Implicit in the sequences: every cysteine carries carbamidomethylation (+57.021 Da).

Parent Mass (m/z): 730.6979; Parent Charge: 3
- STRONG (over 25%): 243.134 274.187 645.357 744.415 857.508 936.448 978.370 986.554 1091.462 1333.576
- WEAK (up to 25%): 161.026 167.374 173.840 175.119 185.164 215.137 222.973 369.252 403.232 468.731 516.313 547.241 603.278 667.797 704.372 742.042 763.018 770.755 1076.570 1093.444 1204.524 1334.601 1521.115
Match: KDM[+15.9949]VDDEELLELVELEVR
Certainty: very high
Competing matches: n/a
Calculated monoisotopic mass: 2189.0773 Da
Share of listed intensity explained: 69%
Backbone bonds with an ion: 10 of 17
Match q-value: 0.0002
Protein: Elongation factor Tu (tuf, P74227)
Observed mass: 2189.072 Da
Assignments: {"175.119": "y1 +R", "274.187": "y2 +V", "403.232": "y3 +E", "516.313": "y4 +L", "645.357": "y5 +E", "744.415": "y6 +V", "857.508": "y7 +L", "986.554": "y8 +E", "978.370": "b8", "1091.462": "b9 +L", "1204.524": "b10 +L", "1333.576": "b11 +E", "215.137": "EL-CO internal", "243.134": "EL internal"}

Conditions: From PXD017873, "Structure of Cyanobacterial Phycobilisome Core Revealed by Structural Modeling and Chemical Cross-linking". organism=Synechocystis sp. PCC 6803 substr. GT-S. Digestion protease: trypsin. The instrument in this experiment was Q Exactive HF.